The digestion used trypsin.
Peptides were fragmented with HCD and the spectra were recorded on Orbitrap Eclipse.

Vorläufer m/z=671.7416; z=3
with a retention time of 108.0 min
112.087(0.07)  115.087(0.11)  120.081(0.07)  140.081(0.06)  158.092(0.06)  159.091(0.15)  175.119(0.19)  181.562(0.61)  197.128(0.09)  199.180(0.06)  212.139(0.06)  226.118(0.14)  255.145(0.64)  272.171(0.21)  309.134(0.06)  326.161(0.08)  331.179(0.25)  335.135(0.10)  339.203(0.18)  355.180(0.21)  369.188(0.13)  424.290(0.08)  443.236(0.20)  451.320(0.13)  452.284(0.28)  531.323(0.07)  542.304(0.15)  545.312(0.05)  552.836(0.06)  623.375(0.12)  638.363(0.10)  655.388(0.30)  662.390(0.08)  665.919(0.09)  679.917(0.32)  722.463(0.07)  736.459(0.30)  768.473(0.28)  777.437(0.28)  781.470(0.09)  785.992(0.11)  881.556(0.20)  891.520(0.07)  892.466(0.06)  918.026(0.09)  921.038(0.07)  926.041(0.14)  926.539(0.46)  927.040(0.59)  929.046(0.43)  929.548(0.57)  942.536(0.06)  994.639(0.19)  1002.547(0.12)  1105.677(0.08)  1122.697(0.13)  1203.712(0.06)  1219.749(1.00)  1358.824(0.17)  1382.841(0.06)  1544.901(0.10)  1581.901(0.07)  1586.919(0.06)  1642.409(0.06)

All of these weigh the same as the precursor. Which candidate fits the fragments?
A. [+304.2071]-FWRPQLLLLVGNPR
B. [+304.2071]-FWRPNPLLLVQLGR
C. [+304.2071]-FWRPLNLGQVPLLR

Selected: A, [+304.2071]-FWRPQLLLLVGNPR.

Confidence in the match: 99%
Fragment matches: 112.09 immonium R-NH3 | 120.08 immonium F | 158.09 y1-NH3 | 159.09 immonium W | 175.12 y1 | 226.12 internal-PQ | 255.15 y2-NH3 | 272.17 y2 | 339.20 internal-PQL | 369.19 y3-NH3 | 424.29 a1 | 443.24 y4 | 452.28 b1 | 542.30 y5 | 623.38 b7^2 | 638.36 b2 | 655.39 y6 | 679.92 b8^2 | 736.46 b9^2 | 768.47 y7 | 777.44 b3-NH3 | 781.47 y13^2 | 785.99 b10^2 | 881.56 y8 | 891.52 b4 | 994.64 y9 | 1002.55 b5-NH3 | 1105.68 y10-NH3 | 1122.70 y10 | 1219.75 y11 | 1358.82 b8 | 1544.90 y13-NH3